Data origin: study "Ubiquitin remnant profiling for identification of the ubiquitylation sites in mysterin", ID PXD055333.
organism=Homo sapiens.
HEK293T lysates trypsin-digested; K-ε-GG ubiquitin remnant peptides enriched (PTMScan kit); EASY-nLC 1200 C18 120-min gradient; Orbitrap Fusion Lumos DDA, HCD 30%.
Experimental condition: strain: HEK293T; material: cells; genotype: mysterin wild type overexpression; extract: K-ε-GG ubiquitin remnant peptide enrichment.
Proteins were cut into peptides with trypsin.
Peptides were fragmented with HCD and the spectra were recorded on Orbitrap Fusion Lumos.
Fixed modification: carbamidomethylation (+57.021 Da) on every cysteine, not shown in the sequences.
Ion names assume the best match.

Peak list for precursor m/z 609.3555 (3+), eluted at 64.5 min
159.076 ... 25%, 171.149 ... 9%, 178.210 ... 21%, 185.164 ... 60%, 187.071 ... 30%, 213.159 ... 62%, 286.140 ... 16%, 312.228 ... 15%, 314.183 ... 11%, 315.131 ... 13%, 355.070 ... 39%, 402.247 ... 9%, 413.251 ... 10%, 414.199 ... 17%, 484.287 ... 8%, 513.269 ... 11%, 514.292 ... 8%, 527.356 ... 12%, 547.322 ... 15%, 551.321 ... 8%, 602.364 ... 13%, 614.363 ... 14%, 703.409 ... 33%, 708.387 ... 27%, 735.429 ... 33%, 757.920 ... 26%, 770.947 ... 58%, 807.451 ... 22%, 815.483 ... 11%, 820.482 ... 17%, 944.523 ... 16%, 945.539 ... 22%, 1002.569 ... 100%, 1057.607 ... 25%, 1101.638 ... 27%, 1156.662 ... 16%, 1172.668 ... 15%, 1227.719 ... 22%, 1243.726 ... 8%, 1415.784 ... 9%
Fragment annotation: y3 +VQR at 402.247, y5 +SL at 602.364, y6 +T at 703.409, y7 +K[+114.0429] at 945.539, y8 +G at 1002.569, y9 +V at 1101.638, y9++ at 551.321, y10 +A at 1172.668, y11 +A at 1243.726, y13++ +GD at 708.387, y14++ +V at 757.920, y15++ +V at 807.451, b2 +VL at 213.159, b3 +V at 312.228, a2 at 185.164, internal-DA-CO at 159.076, internal-DA at 187.071, internal-GDAA at 315.131
Plausible peptides:
1. VLVVGDAAVGK[+114.0429]TSLVQR (firm, 99%)
PTMs: a diglycine remnant of ubiquitin on K11
Bonds covered: 11 of 16
Source protein: Ras-related protein Rab-7L1 (RAB29, O14966)
Protein positions: 10-26
Species: Homo sapiens
Measured neutral mass: 1825.045 Da